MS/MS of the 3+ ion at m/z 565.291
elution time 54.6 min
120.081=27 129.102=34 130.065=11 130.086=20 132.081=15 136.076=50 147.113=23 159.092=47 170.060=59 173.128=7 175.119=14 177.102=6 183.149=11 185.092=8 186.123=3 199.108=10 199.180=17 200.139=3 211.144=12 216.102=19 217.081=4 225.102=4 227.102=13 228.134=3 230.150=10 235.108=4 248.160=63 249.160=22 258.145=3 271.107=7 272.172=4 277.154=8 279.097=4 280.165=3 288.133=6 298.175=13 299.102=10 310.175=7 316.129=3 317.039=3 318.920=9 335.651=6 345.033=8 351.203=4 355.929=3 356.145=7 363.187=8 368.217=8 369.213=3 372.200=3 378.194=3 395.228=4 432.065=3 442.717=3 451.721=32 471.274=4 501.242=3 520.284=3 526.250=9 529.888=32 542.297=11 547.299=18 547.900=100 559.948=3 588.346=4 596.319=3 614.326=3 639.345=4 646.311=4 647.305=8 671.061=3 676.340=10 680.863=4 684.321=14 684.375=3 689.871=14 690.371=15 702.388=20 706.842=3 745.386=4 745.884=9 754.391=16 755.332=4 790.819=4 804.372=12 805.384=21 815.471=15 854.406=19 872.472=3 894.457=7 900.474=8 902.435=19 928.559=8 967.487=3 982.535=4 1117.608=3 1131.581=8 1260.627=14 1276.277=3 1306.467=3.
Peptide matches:
1) WETNRLPLSAYDTK (0.99)
Elemental formula: C76H116N20O24
Monoisotopic mass: 1692.8471 Da
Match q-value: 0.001
From protein: Dolichyl-diphosphooligosaccharide--protein glycosyltransferase subunit 1 (OST1, P41543)
Position in protein: 158-171
Specificity: one end was not made by the enzyme
Peak identities:
129.102: y1-H2O
130.086: y1-NH3
136.076: immonium Y
147.113: y1
159.092: immonium W
230.150: y2-H2O
248.160: y2
280.165: PLS-H2O internal
288.133: a2
298.175: PLS internal
316.129: b2
335.651: b5-NH3^2
363.187: y3
369.213: PLSA internal
372.200: TNR internal
501.242: ETNR internal
526.250: y4
639.345: y11^2
647.305: PLSAYD internal
680.863: y12-H2O^2
684.321: y6
689.871: y12^2
690.371: y12^2 M+1
745.386: y13-H2O^2
745.884: y13-NH3^2
754.391: y13^2
894.457: y8

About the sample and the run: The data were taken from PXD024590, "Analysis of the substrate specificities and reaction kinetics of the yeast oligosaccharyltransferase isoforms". The sample under study is from Saccharomyces cerevisiae. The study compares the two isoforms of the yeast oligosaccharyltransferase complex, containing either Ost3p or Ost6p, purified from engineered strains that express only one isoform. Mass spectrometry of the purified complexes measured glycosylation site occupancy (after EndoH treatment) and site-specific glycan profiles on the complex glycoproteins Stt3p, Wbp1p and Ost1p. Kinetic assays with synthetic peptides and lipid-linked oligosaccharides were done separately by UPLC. Immunopurified OST complexes (Ost4-1D4 tag) digested by FASP with trypsin; for site occupancy, peptides deglycosylated with EndoH; C18 ZipTip desalting; nanoLC C18 on Q Exactive, HCD data-dependent MS/MS (400–2000 m/z for occupancy, 800–2000 m/z for glycoprofiling). Conditions of this sample: strain: BY4742 derivative; material: purified oligosaccharyltransferase complex; genotype: OST3 complex only (ost6 deletion, OST3 overexpression, OST4-1D4 tag); extract: tryptic peptides, EndoH deglycosylated. Protease used: trypsin. Spectra were acquired by HCD fragmentation; the instrument was Q Exactive.